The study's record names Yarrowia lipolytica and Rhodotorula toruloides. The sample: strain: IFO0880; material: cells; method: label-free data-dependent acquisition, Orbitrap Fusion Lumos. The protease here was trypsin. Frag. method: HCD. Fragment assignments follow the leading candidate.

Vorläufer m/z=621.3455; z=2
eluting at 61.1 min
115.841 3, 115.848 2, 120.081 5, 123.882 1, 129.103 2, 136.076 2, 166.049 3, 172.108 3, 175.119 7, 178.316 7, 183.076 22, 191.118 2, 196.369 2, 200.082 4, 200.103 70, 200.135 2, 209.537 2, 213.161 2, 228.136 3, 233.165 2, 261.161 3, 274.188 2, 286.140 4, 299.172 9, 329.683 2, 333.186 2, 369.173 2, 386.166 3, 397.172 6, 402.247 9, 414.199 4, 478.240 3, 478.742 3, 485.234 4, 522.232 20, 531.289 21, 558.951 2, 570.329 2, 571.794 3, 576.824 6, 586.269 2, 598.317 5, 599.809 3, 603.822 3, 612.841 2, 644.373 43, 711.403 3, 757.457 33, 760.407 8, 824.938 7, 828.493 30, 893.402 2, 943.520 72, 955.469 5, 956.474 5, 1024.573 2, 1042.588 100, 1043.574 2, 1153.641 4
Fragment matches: 172.108 (a2), 175.119 (y1), 183.076 (b2-NH3), 200.103 (b2), 228.136 (int QV), 274.188 (y2), 286.140 (int VDA), 299.172 (b3), 397.172 (b4-NH3), 402.247 (y3), 414.199 (b4), 485.234 (b5), 531.289 (y4), 576.824 (y10-H2O²⁺), 598.317 (b6), 644.373 (y5), 711.403 (b7), 757.457 (y6), 828.493 (y7), 943.520 (y8), 1024.573 (y9-H2O), 1042.588 (y9)
Sequence: AQVDALLEQVR 0.99
Mods: none
Theoretical neutral mass: 1240.6776 Da
Mass error: -0.9 ppm
Cleavages seen: 9 of 10
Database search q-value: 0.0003
Precursor neutral mass: 1240.676 Da